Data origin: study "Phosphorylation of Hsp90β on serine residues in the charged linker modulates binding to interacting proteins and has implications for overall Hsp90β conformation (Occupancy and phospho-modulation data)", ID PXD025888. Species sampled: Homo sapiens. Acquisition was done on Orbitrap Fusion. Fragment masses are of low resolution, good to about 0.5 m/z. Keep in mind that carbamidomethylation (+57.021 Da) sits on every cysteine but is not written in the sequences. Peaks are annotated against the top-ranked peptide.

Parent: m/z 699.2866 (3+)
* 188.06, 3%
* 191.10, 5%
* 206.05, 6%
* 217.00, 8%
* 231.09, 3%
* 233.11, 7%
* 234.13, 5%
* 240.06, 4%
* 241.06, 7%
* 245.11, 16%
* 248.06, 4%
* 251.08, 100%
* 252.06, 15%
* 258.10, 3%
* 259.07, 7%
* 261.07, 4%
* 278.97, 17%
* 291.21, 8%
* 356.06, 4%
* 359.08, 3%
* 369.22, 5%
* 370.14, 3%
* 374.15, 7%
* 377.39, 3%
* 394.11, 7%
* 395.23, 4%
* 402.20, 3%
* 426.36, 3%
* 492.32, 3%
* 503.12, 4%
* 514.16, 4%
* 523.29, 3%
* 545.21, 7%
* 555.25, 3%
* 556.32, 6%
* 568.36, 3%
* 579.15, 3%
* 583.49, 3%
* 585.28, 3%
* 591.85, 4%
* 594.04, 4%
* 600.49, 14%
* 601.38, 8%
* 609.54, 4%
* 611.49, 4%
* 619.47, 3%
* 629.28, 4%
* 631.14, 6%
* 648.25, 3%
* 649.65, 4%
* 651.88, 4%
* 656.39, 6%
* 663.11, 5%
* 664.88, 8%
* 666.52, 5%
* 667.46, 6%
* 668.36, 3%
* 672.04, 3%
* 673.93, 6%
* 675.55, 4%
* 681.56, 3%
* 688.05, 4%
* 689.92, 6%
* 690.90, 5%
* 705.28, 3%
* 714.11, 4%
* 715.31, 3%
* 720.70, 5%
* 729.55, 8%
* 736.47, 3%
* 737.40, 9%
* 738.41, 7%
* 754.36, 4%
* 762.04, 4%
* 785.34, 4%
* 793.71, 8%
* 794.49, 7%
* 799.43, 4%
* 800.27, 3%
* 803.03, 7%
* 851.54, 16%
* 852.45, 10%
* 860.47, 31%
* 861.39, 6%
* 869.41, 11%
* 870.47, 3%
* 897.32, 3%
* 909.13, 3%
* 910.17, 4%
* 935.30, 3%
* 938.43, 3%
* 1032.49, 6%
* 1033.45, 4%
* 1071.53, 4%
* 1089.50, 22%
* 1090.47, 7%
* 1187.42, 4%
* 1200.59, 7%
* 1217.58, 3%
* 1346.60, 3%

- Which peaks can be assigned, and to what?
  251.08 [a2], 261.07 [b2-H2O], 278.97 [b2 or y4++], 291.21 [y2], 394.11 [b3], 523.29 [b4], 754.36 [y6-H3PO4], 851.54 [y13++], 860.47 [y14-H3PO4++], 869.41 [y7-H3PO4], 870.47 [y7-H3PO4 isotope], 1032.49 [y8-H3PO4], 1033.45 [y8-H3PO4 isotope], 1089.50 [y9-H3PO4], 1090.47 [y9-H3PO4 isotope], 1187.42 [y9], 1217.58 [y10-H3PO4], 1346.60 [y11-H3PO4]

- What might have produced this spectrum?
  DYDEEEQGYDS(+79.97)EK(+8.01)EK(+8.01)K(+8.01) [99%]

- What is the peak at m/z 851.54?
  At m/z 851.54: y13++, corresponding to the last 13 residues (EEEQGYDSEKEKK), charge 2+.

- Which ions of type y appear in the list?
  y2, y9 and y13.